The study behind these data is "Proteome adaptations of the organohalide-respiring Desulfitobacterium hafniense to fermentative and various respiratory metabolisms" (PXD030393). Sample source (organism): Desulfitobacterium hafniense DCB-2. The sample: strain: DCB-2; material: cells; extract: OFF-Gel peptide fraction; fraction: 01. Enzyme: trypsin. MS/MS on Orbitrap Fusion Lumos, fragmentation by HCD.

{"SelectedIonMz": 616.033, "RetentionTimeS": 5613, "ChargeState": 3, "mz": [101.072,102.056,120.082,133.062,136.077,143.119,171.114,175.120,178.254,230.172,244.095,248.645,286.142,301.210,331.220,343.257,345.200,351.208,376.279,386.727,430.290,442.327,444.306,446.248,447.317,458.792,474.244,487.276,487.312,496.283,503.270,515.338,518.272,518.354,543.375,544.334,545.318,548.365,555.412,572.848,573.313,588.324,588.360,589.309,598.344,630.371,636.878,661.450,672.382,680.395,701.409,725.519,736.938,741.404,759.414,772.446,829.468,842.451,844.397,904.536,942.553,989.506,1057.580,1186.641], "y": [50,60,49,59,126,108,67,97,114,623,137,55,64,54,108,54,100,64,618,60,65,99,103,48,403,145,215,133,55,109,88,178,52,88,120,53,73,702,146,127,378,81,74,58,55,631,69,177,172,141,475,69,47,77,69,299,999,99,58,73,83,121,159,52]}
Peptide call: [TMT6plex]-TIADAAGIDQLTAK[TMT6plex], 99%
Modified residues: a TMT 6/10/11-plex tag on the N-terminus and a TMT 6/10/11-plex tag on K14; Intensity explained: 60%; Backbone bonds with an ion: 13 of 13; Taxon: Desulfitobacterium hafniense; Measured neutral mass: 1845.077 Da; Order not fixed by the main ion series: none
Peaks accounted for:
m/z 829.468: b7
m/z 548.365: y3
m/z 630.371: b4
m/z 230.172: whole tag
m/z 376.279: y1
m/z 701.409: b5
m/z 447.317: y2
m/z 772.446: b6
m/z 515.338: b3
m/z 661.450: y4
m/z 1057.580: b9
m/z 244.095: internal DQ
m/z 143.119: internal GI-CO
m/z 331.220: b1
m/z 444.306: b2
m/z 942.553: b8
m/z 904.536: y6
m/z 171.114: internal GI
m/z 430.290: y2-NH3
m/z 286.142: internal GID
m/z 101.072: imm. Q